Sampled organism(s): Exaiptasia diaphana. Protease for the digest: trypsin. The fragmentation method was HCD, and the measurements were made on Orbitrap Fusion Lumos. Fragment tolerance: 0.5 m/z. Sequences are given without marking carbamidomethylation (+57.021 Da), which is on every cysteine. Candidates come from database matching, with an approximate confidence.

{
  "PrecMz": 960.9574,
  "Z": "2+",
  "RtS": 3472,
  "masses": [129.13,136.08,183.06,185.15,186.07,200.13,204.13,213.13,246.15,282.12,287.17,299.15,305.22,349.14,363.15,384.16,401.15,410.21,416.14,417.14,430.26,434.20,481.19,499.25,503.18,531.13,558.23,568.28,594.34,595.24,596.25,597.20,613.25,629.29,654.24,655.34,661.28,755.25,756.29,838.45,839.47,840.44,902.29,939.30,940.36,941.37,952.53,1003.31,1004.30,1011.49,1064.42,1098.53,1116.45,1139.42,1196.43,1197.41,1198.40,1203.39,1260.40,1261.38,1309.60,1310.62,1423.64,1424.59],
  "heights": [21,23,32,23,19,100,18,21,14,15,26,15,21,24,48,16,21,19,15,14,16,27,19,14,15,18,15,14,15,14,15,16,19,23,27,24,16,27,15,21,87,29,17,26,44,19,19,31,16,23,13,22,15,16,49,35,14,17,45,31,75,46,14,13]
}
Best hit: unassigned
Neutral mass: 1919.900 Da